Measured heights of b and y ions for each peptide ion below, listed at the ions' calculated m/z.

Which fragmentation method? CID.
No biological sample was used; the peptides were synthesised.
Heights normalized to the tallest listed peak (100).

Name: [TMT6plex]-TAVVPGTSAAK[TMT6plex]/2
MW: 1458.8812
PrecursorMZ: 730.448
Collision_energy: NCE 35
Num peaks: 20
331.218 5 b1
376.276 7 y1
402.255 13 b2
430.756 1 y7++
447.313 4 y2
501.323 44 b3
518.350 3 y3
600.392 79 b4
605.382 4 y4
697.445 3 b5
706.430 3 y5
763.451 4 y6
855.514 2 b7
860.504 100 y7
942.546 2 b8
959.572 19 y8
1013.583 2 b9
1058.641 6 y9
1084.620 3 b10
1129.678 5 y10

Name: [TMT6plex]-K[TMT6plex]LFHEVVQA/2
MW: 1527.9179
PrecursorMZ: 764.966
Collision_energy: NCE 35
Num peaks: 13
492.823 8 b4++
557.345 34 b5++
587.428 4 b1
606.879 75 b6++
656.413 100 b7++
682.352 2 y6
700.512 2 b2
720.442 91 b8++
847.581 4 b3
984.639 4 b4
1113.682 2 b5
1212.750 3 b6
1311.819 3 b7

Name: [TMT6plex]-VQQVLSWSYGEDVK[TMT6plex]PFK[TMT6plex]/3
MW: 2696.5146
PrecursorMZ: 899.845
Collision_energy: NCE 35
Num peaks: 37
329.239 8 b1
376.276 20 y1
457.297 14 b2
489.331 17 y4++
523.344 3 y2
538.865 94 y5++
585.356 19 b3
596.379 22 y6++
620.397 67 y3
660.900 8 y7++
684.424 23 b4
689.411 15 y8++
770.942 16 y9++
797.508 27 b5
814.458 15 y10++
884.540 22 b6
907.498 4 y11++
951.014 28 y12++
977.655 17 y4
1007.556 26 y13++
1039.570 100 b14++
1057.090 14 y14++
1070.620 10 b7
1076.723 7 y5
1088.096 2 b15++
1121.120 4 y15++
1157.652 5 b8
1161.630 14 b16++
1185.149 11 y16++
1191.750 7 y6
1320.715 5 b9
1377.736 12 b10
1506.779 7 b11
1540.878 7 y9
1621.806 31 b12
1627.910 4 y10
1720.874 8 b13

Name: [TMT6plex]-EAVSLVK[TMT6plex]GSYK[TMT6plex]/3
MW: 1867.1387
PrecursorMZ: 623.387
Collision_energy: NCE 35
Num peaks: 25
188.642 1 y1++
313.689 1 y3++
359.213 29 b1
376.276 20 y1
430.250 28 b2
520.829 56 y5++
529.318 34 b3
539.339 15 y2
570.363 38 y6++
593.384 81 b7++
616.350 11 b4
626.371 4 y3
626.905 2 y7++
665.411 24 b9++
670.421 66 y8++
683.393 63 y4
719.955 51 y9++
729.434 22 b5
746.942 14 b10++
755.474 100 y10++
828.503 23 b6
1040.651 11 y5
1139.719 4 y6
1185.761 7 b7
1339.835 2 y8

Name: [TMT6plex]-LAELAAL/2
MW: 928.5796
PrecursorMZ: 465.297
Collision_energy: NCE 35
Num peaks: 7
203.139 36 y2
274.176 9 y3
387.260 9 y4
543.334 5 b3
656.418 18 b4
727.455 100 b5
798.492 91 b6

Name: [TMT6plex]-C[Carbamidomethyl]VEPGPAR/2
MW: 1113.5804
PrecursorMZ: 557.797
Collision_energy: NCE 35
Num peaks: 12
175.119 4 y1
343.209 2 y3
363.201 1 y7++
390.201 14 b1
489.269 11 b2
497.283 100 y5
618.312 91 b3
626.326 4 y6
715.365 2 b4
725.394 7 y7
772.386 11 b5
940.476 8 b7

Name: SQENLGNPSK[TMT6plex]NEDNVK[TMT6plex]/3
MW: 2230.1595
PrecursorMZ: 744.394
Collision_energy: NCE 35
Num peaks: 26
345.140 5 b3
376.276 28 y1
459.183 6 b4
474.253 2 y6++
475.344 9 y2
572.267 27 b5
589.387 22 y3
629.289 12 b6
642.841 16 b10++
652.882 16 y7++
696.398 9 y8++
699.862 11 b11++
704.414 26 y4
764.384 8 b12++
801.946 29 y10++
821.897 16 b13++
830.457 100 y11++
833.457 12 y5
878.919 7 b14++
886.999 25 y12++
927.417 5 b9
928.453 23 b15++
944.020 15 y13++
947.500 25 y6
1008.542 24 y14++
1072.571 2 y15++

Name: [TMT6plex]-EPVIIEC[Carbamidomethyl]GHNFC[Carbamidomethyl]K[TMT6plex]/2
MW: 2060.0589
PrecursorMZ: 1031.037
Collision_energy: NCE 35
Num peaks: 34
359.213 27 b1
376.276 11 y1
456.266 7 b2
536.306 14 y2
555.334 25 b3
576.268 1 y7++
632.831 2 b9++
640.789 14 y8++
668.418 41 b4
683.375 19 y3
689.853 2 b10++
697.331 6 y9++
753.873 11 y10++
763.387 5 b11++
781.502 32 b5
797.418 36 y4
803.408 2 y11++
843.402 15 b12++
851.934 100 y12++
910.545 31 b6
934.477 17 y5
991.498 27 y6
1070.575 9 b7
1127.597 7 b8
1151.529 43 y7
1264.656 13 b9
1280.571 47 y8
1378.699 10 b10
1393.655 39 y9
1506.740 17 y10
1525.767 6 b11
1605.808 2 y11
1685.798 6 b12
1702.861 48 y12

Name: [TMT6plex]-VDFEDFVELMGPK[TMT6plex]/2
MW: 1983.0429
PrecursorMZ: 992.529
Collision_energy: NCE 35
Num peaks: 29
329.239 21 b1
376.276 50 y1
444.266 62 b2
452.262 3 y6++
473.328 24 y2
501.796 3 y7++
530.350 64 y3
632.844 9 y9++
661.390 31 y4
697.365 5 y10++
720.377 5 b4
770.900 5 y11++
774.474 36 y5
828.413 21 y12++
835.404 100 b5
903.517 21 y6
982.472 17 b6
1002.586 12 y7
1081.540 28 b7
1149.654 40 y8
1210.583 38 b8
1264.681 36 y9
1323.667 45 b9
1393.724 7 y10
1454.708 28 b10
1511.729 17 b11
1540.792 19 y11
1608.782 2 b12
1655.819 21 y12

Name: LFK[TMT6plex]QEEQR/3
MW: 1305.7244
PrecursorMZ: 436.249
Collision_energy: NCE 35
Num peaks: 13
175.119 2 y1
261.160 13 b2
303.178 13 y2
309.712 17 b3++
345.164 6 y5++
373.742 9 b4++
432.220 4 y3
502.784 6 b6++
523.793 100 y6++
561.263 16 y4
597.327 15 y7++
618.418 8 b3
689.321 9 y5

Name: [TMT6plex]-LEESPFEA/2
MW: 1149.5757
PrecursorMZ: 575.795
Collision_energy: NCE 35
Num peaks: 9
219.098 8 y2
343.254 4 b1
463.219 50 y4
472.297 4 b2
550.251 8 y5
601.339 12 b3
688.371 100 b4
785.424 4 b5
932.493 46 b6

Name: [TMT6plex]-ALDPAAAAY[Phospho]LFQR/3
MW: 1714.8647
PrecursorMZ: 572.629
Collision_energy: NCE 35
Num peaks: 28
175.119 13 y1
225.627 2 y3++
301.207 14 b1
303.178 26 y2
403.683 6 y5++
414.291 9 b2
439.202 18 y6++
450.246 32 y3
474.721 49 y7++
510.239 52 y8++
529.318 85 b3
545.758 72 y9++
563.330 100 y4
594.284 13 y10++
626.371 8 b4
651.798 2 y11++
697.408 34 b5
708.340 16 y12++
768.445 68 b6
806.360 67 y5
839.482 25 b7
877.397 29 y6
910.520 5 b8
948.434 11 y7
1019.471 2 y8
1090.508 4 y9
1153.549 7 b9
1266.633 1 b10

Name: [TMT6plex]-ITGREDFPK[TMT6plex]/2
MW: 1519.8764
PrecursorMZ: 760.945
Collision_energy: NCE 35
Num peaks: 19
343.254 3 b1
376.276 28 y1
444.302 2 b2
451.251 5 b6++
473.328 19 y2
524.785 1 b7++
539.298 1 y7++
573.311 3 b8++
589.822 2 y8++
620.397 63 y3
657.424 4 b4
735.424 4 y4
786.467 4 b5
864.466 5 y5
901.494 100 b6
1048.562 10 b7
1077.589 2 y7
1145.615 2 b8
1178.637 5 y8

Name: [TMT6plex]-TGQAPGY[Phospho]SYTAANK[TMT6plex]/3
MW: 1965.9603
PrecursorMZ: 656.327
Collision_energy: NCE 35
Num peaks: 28
245.663 2 y2++
281.182 2 y3++
316.700 8 y4++
331.218 7 b1
367.224 17 y5++
376.276 71 y1
388.239 5 b2
448.756 7 y6++
490.319 93 y2
516.298 15 b3
561.356 100 y3
587.335 71 b4
613.786 64 y8++
632.393 67 y4
642.297 39 y9++
684.388 8 b5
690.824 22 y10++
726.342 3 y11++
733.441 19 y5
741.409 7 b6
790.371 6 y12++
818.882 7 y13++
896.504 9 y6
983.536 5 y7
984.439 23 b7
1071.471 10 b8
1234.534 12 b9
1335.582 1 b10